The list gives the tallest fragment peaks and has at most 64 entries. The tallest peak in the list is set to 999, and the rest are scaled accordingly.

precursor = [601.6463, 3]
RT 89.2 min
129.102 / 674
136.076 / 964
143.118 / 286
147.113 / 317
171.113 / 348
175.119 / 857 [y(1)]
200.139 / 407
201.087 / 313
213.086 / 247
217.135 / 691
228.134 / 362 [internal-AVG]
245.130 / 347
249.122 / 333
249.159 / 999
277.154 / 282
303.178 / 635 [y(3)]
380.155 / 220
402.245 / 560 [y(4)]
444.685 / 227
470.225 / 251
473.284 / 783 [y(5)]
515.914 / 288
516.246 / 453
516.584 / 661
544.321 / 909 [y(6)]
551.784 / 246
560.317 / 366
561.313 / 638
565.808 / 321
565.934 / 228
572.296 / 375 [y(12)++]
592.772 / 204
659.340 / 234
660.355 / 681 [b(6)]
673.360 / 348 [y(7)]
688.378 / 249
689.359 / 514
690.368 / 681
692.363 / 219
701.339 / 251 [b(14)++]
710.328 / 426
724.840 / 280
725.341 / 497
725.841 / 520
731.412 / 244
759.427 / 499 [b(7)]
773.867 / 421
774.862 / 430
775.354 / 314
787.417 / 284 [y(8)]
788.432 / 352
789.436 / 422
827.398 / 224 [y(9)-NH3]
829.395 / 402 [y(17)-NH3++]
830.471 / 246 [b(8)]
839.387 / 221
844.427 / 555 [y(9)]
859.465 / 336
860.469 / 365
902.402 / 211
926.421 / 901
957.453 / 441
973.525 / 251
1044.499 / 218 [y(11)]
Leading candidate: KDTTTIVAEGNEAAVGAR
Confidence: 99%
Runners-up: none close
PTMs: none | Formula: C74H127N23O29 | Calculated mass: 1801.9170 Da | Error: +0.0 ppm | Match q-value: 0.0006 | Neutral mass: 1801.917 Da

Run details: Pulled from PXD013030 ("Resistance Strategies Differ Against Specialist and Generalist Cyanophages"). Experimental condition: organism: Synechococcus; treatment: uninfected. Cleavage enzyme: trypsin. Mass spectrometer: Q Exactive. Fragmentation method: HCD.